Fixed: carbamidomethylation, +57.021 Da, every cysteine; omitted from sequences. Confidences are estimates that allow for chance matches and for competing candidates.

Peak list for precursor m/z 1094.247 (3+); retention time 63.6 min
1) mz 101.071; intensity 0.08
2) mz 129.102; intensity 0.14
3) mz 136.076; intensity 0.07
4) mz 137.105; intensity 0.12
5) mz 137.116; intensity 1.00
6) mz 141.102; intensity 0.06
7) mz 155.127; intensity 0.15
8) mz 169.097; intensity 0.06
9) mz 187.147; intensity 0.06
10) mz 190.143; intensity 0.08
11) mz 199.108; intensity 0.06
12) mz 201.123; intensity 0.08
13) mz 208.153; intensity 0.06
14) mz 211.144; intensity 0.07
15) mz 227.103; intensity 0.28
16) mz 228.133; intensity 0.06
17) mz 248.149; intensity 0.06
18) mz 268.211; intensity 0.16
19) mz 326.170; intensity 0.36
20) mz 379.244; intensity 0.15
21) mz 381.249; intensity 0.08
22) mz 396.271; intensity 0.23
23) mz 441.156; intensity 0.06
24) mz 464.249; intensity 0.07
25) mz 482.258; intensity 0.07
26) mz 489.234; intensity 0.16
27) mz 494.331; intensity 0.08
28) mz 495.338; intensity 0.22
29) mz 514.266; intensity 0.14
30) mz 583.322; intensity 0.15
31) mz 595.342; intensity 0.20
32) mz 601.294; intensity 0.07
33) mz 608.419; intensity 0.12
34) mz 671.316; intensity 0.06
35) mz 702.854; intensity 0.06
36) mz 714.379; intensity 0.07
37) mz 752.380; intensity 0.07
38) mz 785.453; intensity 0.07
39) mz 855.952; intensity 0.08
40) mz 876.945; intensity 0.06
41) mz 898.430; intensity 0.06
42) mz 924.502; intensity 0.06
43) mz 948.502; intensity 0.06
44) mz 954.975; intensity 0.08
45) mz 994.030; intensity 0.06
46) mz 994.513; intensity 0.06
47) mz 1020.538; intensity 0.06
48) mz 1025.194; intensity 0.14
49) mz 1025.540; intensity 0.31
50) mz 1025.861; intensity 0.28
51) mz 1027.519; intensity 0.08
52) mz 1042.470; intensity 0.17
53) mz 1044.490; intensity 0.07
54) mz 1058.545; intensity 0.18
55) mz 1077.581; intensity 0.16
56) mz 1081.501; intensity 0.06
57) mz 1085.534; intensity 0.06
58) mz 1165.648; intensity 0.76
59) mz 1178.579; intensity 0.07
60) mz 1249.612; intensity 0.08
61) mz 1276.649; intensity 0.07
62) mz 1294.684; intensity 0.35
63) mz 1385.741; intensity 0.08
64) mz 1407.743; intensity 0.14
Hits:
* K(+8)APPSSILCGTEK(+8)PEVYIEPCNSVIVQIK(+8), probability 90%
Formula: C126[13C]18H238N30[15N]6O45S2
Share of listed intensity explained: 59%
Bond coverage: 10 of 28
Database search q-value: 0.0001
Source protein: DNA ligase 4 (LIG4, P49917)
Taxon: Homo sapiens
Order not fixed by the main ion series: K1-A2, P3-K13, P14-V16, Y17-I18, P20-V24
Peak assignments:
- y1+, 155.127
- y2+, 268.211
- y3+, 396.271
- y4+, 495.338
- y5+, 608.419
- y10+, 1165.648
- y10++, 583.322
- y11+, 1294.684
- y16++, 948.502
- y27+++, 1025.194
- b2+, 208.153
- b13+, 1385.741
- b16++, 855.952
- b18++, 994.030
- b19++, 1058.545
- y1-H2O+, 137.116
- y3-NH3+, 379.244
- b2-H2O+, 190.143
- b8-NH3+, 785.453
- b21-NH3++, 1178.579
- internal-PEV, 326.170
- internal-PPSSI, 482.258
- internal-PEVY, 489.234
- internal-PPSSIL, 595.342
- internal-PCNSVI, 671.316
- Imm-Q, 101.071
- Imm-Y, 136.076

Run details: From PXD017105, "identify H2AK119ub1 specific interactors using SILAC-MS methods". Sample from Homo sapiens. Sample conditions: strain: HEK293T; material: nuclear extract pull-down; extract: mononucleosome pull-down, in-gel digest; bait: H2AK119ub1 mononucleosome and unmodified H2A mononucleosome mixed. Cleaved with trypsin. Fragmentation by HCD; spectra measured on Q Exactive.